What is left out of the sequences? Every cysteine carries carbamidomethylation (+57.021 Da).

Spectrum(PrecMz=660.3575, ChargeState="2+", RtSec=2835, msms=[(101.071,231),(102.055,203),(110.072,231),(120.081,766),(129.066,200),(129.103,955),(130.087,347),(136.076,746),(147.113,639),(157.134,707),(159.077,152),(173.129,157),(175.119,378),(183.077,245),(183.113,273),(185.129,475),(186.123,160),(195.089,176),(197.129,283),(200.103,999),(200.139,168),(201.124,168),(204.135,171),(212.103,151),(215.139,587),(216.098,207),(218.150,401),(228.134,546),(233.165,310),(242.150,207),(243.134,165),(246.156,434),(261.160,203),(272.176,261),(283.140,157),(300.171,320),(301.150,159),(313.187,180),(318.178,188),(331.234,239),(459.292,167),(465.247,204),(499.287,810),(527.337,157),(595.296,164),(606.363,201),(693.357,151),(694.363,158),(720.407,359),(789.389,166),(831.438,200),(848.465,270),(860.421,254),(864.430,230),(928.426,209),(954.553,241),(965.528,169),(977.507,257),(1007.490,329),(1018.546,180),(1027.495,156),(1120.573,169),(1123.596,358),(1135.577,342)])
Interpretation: LAGTEQNFQLAK (prob. 90%)
PTMs: none; Molecular formula: C58H94N16O19; Calculated monoisotopic mass: 1318.6881 Da; Explained intensity: 39%; Backbone bonds with an ion: 10 of 11; Protein's organism: Homo sapiens; Measured neutral mass: 1318.700 Da; Specificity: one end was not made by the enzyme
Fragment assignments: 101.071 (imm(Q)); 102.055 (imm(E)); 120.081 (imm(F)); 129.103 (y1-H2O); 130.087 (y1-NH3); 147.113 (y1); 157.134 (a2); 185.129 (b2); 200.139 (y2-H2O); 201.124 (y2-NH3); 218.150 (y2); 242.150 (b3); 313.187 (QLA internal); 331.234 (y3); 459.292 (y4); 595.296 (y11-NH3++); 606.363 (y5); 720.407 (y6); 831.438 (y7-NH3); 848.465 (y7); 977.507 (y8); 1135.577 (y10)

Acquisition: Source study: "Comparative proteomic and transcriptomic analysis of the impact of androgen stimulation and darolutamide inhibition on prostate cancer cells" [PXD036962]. The sample material stems from Homo sapiens. Sample conditions: strain: VCaP; material: prostate cancer cell line. The digesting enzyme was trypsin. Instrument: Q Exactive Plus; fragmentation: HCD.